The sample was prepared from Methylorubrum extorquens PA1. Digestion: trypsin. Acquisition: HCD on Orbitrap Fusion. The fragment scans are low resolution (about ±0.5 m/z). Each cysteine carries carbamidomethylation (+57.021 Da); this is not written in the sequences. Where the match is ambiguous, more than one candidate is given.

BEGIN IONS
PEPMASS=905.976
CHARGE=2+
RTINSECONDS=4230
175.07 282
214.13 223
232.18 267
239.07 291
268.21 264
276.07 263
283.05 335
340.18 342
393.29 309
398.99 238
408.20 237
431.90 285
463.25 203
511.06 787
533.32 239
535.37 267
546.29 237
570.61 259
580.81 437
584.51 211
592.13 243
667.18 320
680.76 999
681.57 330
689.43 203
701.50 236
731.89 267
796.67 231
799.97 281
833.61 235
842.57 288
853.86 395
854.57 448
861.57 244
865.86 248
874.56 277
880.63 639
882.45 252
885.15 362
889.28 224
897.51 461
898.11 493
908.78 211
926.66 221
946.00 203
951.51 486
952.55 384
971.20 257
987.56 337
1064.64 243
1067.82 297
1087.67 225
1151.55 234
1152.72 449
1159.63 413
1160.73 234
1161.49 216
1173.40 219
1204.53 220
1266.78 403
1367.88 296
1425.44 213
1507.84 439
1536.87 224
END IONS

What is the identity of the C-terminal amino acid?
R = arginine.

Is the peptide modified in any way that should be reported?
Negative.

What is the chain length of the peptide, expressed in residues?
Peptide length = 17 residues.

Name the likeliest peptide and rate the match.
GKATSTNSIASIFAWTR (99%)

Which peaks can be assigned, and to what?
y1 175.07, y2 276.07, b4-H2O 340.18, y4 533.32, b6 546.29, y5 680.76, y5 isotope 681.57, b9-H2O 842.57, y7 880.63, y8 951.51, y9 1064.64, y10 1151.55, y14-H2O 1536.87

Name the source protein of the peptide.
Isocitrate dehydrogenase [NADP] (icd, A0A1S1P833), residues 320 to 336.

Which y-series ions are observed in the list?
y1, y2, y4, y5, y7, y8, y9 and y10.

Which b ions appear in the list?
b6.

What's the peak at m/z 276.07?
m/z 276.07 is identified as y2, representing the last 2 residues (TR), charge 1+.